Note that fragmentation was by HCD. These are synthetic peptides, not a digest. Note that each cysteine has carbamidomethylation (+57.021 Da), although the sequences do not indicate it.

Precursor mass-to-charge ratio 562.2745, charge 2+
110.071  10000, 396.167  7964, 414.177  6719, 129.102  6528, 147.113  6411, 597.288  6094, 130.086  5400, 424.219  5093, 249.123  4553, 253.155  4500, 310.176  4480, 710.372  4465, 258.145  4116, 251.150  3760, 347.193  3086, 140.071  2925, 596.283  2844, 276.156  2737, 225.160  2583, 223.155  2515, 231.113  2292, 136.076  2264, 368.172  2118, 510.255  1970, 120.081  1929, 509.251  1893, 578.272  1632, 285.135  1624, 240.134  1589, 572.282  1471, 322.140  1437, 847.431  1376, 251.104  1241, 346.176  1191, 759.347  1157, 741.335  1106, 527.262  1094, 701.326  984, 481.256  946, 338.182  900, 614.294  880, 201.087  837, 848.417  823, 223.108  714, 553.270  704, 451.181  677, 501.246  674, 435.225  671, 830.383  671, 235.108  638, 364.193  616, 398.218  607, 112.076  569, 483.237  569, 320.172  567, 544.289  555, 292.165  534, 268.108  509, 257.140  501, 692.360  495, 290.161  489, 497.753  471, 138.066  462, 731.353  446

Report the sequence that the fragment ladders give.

The precursor has m/z 562.2745 and charge 2+, which gives a neutral mass of 1122.534 Da.

y ions: C-terminus first, starting mass water plus a proton (19.018):
y1 147.113: +128.095 = K
y2 276.156: +129.043 = E
y3 347.193: +71.037 = A
y4 510.255: +163.062 = Y
y5 597.288: +87.033 = S
y6 710.372: +113.084 = L/I
y7 847.431: +137.059 = H
Gap between the last y ion and the whole peptide (MH+): 276.11 = perhaps E + F (order unknown)

b ions in order from the N-terminus, measured from a proton (1.007):
b ion 414.177: +413.170 = an open gap
b ion 527.262: +113.085 = L/I
b ion 614.294: +87.032 = S

Combined: <gap 276.11>HLSYAEK. These steps give only the mass of each gap. I and L are not distinguished.

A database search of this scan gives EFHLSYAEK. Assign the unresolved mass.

- EF: calculated 276.111, observed 276.11
Calculated mass 1122.535 Da; observed 1122.534 Da.

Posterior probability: 0.99
Ions assigned: 147.113 = y1 | 276.156 = y2 | 347.193 = y3 | 510.255 = y4 | 597.288 = y5 | 710.372 = y6 | 847.431 = y7 | 424.219 = y7²⁺ | 497.753 = y8²⁺ | 414.177 = b3 | 527.262 = b4 | 614.294 = b5 | 129.102 = y1-H2O | 130.086 = y1-NH3 | 258.145 = y2-H2O | 692.360 = y6-H2O | 396.167 = b3-H2O | 509.251 = b4-H2O | 596.283 = b5-H2O | 759.347 = b6-H2O | 830.383 = b7-H2O | 249.123 = a2 | 553.270 = p-H2O²⁺ | 201.087 = int. AE | 223.108 = int. SY-CO | 223.155 = int. HL-CO | 235.108 = int. YA | 251.104 = int. SY | 251.150 = int. HL | 257.140 = int. FH-CO | 285.135 = int. FH | 320.172 = int. HLS-H2O | 322.140 = int. SYA | 338.182 = int. HLS | 398.218 = int. FHL | 435.225 = int. LSYA | 451.181 = int. SYAE | 501.246 = int. HLSY | 110.071 = immonium H | 120.081 = immonium F | 136.076 = immonium Y